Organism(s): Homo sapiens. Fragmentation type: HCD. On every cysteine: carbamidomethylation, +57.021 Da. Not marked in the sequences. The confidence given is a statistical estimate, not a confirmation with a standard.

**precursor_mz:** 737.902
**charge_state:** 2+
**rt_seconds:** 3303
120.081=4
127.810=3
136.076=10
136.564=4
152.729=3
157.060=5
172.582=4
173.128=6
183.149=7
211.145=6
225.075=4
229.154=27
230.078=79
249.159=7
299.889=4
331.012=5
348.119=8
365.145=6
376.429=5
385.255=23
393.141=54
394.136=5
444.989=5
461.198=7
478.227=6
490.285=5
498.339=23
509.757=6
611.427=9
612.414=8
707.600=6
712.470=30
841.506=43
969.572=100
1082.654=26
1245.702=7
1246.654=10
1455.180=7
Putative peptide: N(+0.98)NYIQETLLRPL [toss-up, 50%]; or NN(+0.98)YIQETLLRPL [toss-up, 45%]
The site of the modification is ambiguous.
Protein: tRNA-uridine aminocarboxypropyltransferase 2 (DTWD2, Q8NBA8)
Taxon: Homo sapiens
Precursor neutral mass: 1473.789 Da
Peak annotations for the first candidate: 229.154 y2 | 385.255 y3 | 498.339 y4 | 611.427 y5 | 712.470 y6 | 841.506 y7 | 969.572 y8 | 1082.654 y9 | 1245.702 y10 | 230.078 b2 | 393.141 b3 | 1246.654 b10 | 211.145 y2-H2O | 365.145 a3 | 136.076 Y immonium